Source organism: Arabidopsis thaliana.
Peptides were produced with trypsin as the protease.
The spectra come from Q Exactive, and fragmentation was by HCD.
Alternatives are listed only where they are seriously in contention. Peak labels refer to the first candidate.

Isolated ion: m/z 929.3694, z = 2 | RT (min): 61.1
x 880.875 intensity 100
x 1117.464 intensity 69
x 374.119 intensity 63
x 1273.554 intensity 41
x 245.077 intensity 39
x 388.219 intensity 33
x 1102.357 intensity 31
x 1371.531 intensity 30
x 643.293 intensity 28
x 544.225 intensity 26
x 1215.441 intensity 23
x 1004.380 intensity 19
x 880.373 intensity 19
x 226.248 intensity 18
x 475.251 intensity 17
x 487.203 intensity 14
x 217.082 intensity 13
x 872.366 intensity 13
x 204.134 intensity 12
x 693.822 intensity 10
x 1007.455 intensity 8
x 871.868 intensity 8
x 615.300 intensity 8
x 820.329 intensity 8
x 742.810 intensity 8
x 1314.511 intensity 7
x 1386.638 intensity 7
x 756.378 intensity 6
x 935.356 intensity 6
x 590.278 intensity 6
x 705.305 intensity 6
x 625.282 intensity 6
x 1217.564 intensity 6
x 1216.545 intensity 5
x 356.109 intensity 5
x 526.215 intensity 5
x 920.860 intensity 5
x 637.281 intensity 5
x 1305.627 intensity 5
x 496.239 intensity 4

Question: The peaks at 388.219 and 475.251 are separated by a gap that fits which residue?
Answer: The spacing of 87.032 matches serine (S), whose residue mass is 87.032.

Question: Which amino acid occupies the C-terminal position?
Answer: It is lysine (K).

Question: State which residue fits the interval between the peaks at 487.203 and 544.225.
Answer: A gap of 57.022 fits glycine (G), residue mass 57.021.

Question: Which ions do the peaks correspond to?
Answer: y2 (204.134), y4 (388.219), y5 (475.251), y6 (590.278), y7 (705.305), y8 (820.329), y9 (935.356), y10 (1102.357), y11 (1215.441), y12 (1314.511), y13 (1371.531), y14(2+) (742.810), b2 (245.077), b3 (374.119), b4 (487.203), b5 (544.225), b6 (643.293), b7 (756.378), y10-H3PO4 (1004.380), y11-H3PO4 (1117.464), y13-H3PO4 (1273.554), y13-H3PO4(2+) (637.281), y14-H3PO4 (1386.638), y14-H3PO4(2+) (693.822), b3-H2O (356.109), b5-H2O (526.215), b6-H2O (625.282), a2 (217.082), a6 (615.300), precursor-H3PO4(2+) (880.373), precursor-NH3(2+) (920.860)

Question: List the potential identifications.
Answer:
1) DEELGVIS[+79.9663]DDDDSPSGK (0.99)

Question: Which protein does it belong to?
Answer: SNARE associated Golgi protein family (At1g71940, F4IBM1), residues 10 to 26; the same sequence is also encoded elsewhere (other genes: 1).

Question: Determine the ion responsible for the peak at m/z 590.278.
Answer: The signal at m/z 590.278 corresponds to y6, namely the last 6 residues (DSPSGK), charge 1+.

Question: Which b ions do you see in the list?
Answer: b2, b3, b4, b5, b6 and b7.